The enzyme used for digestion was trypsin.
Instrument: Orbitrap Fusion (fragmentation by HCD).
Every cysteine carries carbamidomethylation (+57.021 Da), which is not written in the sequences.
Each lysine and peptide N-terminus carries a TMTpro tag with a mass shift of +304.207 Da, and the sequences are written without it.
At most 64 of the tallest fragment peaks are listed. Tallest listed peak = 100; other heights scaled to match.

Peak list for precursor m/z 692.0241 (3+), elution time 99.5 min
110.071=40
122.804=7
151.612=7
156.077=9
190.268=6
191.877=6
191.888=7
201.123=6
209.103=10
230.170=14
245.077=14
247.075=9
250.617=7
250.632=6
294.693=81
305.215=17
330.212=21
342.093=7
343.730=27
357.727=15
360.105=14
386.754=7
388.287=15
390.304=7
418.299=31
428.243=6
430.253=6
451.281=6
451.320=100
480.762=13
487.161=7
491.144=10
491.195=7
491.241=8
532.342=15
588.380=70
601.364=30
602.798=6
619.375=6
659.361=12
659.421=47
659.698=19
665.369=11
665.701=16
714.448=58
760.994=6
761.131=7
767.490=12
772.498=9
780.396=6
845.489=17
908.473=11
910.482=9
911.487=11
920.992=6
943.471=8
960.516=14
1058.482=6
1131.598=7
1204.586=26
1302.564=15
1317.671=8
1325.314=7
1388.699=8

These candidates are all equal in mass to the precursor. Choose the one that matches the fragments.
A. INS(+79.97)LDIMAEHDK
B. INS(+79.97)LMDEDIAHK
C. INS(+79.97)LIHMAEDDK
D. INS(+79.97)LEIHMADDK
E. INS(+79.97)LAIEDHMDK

It is B, INS(+79.97)LMDEDIAHK.

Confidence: confident
Fragment annotation: {"Imm-H": 110.071, "int. AH": 209.103, "int. DE": 245.077, "int. MD": 247.075, "y(2)^2": 294.693, "intact tag": 305.215, "y(3)^2": 330.212, "int. DED-H2O": 342.093, "int. DED": 360.105, "y(4)^2": 386.754, "a(1)": 390.304, "b(1)": 418.299, "y(1)": 451.320, "int. MDED": 491.144, "b(2)": 532.342, "y(2)": 588.380, "b(3)-H3PO4": 601.364, "precursor-H3PO4^3": 659.361, "y(3)": 659.421, "precursor-H3PO4^3+i": 659.698, "b(4)-H3PO4": 714.448, "y(4)": 772.498, "b(5)-H3PO4": 845.489, "b(5)": 943.471, "b(6)-H3PO4": 960.516, "b(6)": 1058.482, "y(7)": 1131.598, "b(8)-H3PO4": 1204.586, "b(8)": 1302.564, "b(9)-H3PO4": 1317.671, "b(10)-H3PO4": 1388.699}